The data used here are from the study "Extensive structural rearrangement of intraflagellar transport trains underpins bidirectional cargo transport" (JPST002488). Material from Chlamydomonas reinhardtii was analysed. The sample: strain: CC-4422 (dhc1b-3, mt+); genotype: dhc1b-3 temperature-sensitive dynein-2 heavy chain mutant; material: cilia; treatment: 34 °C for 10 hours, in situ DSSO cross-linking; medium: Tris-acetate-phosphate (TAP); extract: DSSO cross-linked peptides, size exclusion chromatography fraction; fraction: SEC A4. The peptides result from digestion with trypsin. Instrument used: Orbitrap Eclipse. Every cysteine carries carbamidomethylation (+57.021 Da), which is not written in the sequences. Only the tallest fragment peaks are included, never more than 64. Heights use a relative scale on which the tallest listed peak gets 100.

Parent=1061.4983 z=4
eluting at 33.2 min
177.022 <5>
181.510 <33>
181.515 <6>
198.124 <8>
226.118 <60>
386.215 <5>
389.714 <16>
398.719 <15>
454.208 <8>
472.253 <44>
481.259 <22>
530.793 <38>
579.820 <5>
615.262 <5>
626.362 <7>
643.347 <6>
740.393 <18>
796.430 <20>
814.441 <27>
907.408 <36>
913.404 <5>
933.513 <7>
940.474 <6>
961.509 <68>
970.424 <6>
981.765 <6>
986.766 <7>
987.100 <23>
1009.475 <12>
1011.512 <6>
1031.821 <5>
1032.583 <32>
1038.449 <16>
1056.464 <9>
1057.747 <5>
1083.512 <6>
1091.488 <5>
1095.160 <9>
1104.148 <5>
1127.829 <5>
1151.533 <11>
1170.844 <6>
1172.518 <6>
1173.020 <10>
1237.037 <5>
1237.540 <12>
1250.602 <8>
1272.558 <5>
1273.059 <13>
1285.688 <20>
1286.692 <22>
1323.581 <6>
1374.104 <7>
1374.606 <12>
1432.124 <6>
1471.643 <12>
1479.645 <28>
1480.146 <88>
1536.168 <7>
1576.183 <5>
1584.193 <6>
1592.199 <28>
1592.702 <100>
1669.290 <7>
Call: RAVVAESTFVPQPDTTAEYELNGGCHYVIMPCTYGPGR
Confidence: very likely, 90%
Formula: C185H280N50O59S3 | Mass error: +0.8 ppm | Cleavages seen: 13 of 37 | Protein match: Calpain catalytic domain-containing protein (CHLRE_10g448850v5, A0A2K3DB06) | Organism: Chlamydomonas reinhardtii | Order not fixed by the main ion series: R1-E6, S7-T8, P11-Q12, P13-T16, Y19-Y27, P31-Y34, G35-R38
Identified fragments: 198.124 is internal-PQ-28; 226.118 is internal-PQ; 386.215 is y4; 398.719 is b8-18^2+; 454.208 is y8^2+; 472.253 is b9-18^2+; 481.259 is b9^2+; 530.793 is b10^2+; 615.262 is internal-PDTTAE; 626.362 is b6; 643.347 is b12^2+; 796.430 is b8-18; 814.441 is b8; 907.408 is y8; 933.513 is a9; 961.509 is b9; 986.766 is y26^3+; 1038.449 is y9; 1151.533 is y10; 1172.518 is y20^2+; 1173.020 is y20^2+ isotope; 1237.037 is y21^2+; 1237.540 is y21^2+ isotope; 1250.602 is y11; 1272.558 is y22^2+; 1273.059 is y22^2+ isotope; 1285.688 is b12; 1286.692 is b12 isotope; 1479.645 is y26^2+; 1480.146 is y26^2+ isotope; 1592.199 is y28^2+; 1592.702 is y28^2+ isotope